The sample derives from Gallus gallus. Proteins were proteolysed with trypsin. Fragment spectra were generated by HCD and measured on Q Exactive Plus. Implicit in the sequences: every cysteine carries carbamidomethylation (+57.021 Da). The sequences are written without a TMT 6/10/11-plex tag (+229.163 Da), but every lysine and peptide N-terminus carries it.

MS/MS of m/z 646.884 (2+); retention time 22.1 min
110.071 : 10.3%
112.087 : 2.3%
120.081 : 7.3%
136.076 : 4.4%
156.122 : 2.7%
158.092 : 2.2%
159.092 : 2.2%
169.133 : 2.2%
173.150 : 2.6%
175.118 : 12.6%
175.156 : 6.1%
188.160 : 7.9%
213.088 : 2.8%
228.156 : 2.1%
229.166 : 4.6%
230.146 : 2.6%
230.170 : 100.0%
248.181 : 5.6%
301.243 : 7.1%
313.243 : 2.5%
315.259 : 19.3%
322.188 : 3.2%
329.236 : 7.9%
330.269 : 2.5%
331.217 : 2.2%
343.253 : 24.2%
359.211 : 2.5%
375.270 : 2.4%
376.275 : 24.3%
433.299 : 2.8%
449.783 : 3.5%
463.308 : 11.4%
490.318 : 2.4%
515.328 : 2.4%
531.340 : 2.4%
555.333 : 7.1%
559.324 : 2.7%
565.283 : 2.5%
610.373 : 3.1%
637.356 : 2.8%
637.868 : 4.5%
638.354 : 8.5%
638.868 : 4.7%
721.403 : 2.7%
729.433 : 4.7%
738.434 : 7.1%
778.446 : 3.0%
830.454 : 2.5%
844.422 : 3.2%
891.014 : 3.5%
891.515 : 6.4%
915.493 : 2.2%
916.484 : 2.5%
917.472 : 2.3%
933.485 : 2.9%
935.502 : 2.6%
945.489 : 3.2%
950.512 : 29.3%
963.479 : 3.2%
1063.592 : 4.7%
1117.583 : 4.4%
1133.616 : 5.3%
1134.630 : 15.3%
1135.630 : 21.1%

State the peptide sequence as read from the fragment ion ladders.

The precursor is at m/z 646.884, its charge is 2+, and its neutral mass is 1291.753 Da.

Stepping through the y ions from the C-terminus, beginning from water plus a proton (19.018):
y1 376.275: +357.257 = K(+229.16)
y2 463.308: +87.033 = S
y3 610.373: +147.065 = F
y4 738.434: +128.061 = Q
y6 950.512: +212.078 = maybe D + P; order not shown
The whole peptide (MH+) lies 342.25 above the last y ion, matching L/I with the terminal +229.16

For the b series, read from the N-terminus and start from a proton (1.007):
b1 343.253: +342.246 = L/I with the terminal +229.16
b3 555.333: +212.080 = maybe D + P; order not shown
b5 830.454: +275.121 = maybe F + Q; order not shown
Subtract the last b ion from the whole peptide (MH+, less water): 444.30 = maybe K(+229.16) + S; order not shown

Sequence with mass gaps: L<212.080>QFSK. Read L as L or I.

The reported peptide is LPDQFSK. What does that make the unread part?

- PD: calculated 212.080, observed 212.080
Total: 1291.754 Da calculated, 1291.753 Da from the precursor.

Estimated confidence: probable
Peaks accounted for:
230.17  tag ion
950.51  y6
376.28  y1
343.25  b1
315.26  a1
463.31  y2
120.08  imm. F
555.33  b3
738.43  y4
610.37  y3
933.49  y6-NH3
721.40  y4-NH3
830.45  b5